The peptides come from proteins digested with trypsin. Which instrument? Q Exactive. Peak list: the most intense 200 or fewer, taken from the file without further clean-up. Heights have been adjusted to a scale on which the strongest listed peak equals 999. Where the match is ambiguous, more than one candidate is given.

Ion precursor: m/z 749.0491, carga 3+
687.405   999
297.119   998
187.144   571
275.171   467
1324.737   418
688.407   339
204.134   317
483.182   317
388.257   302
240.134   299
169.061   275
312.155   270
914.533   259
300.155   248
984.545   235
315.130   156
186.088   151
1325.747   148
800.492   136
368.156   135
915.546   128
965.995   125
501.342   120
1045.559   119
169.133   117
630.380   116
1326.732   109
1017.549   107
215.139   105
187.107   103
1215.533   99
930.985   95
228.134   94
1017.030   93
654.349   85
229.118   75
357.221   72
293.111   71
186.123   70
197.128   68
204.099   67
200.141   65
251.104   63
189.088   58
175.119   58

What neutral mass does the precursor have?
It comes to 2244.125 Da, via (m/z − 1.00728) × 3.

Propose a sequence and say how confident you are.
{"EGQADYEKPVDVNIGELIAGK": 0.99}

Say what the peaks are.
169.061 b2-H2O | 169.133 int(PV-CO) | 186.088 int(GQ) | 186.123 y2-H2O | 187.107 y2-NH3 | 197.128 int(PV) | 200.141 int(NI-CO) | 204.134 y2 | 228.134 int(NI) | 275.171 y3 | 297.119 b3-H2O | 300.155 int(IGE) | 312.155 int(PVD) | 315.130 b3 | 368.156 b4-H2O | 388.257 y4 | 483.182 b5-H2O | 501.342 y5 | 630.380 y6 | 687.405 y7 | 688.407 y7 M+1 | 800.492 y8 | 914.533 y9 | 965.995 y18++ | 1215.533 b11-NH3 | 1324.737 y13 | 1325.747 y13 M+1

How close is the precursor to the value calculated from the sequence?
m/z calculated: 749.0497. Resulting error: -0.9 ppm.

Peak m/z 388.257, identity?
That's y4 at m/z 388.257, in other words the last 4 residues (IAGK), charge 1+.

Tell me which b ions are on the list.
b3.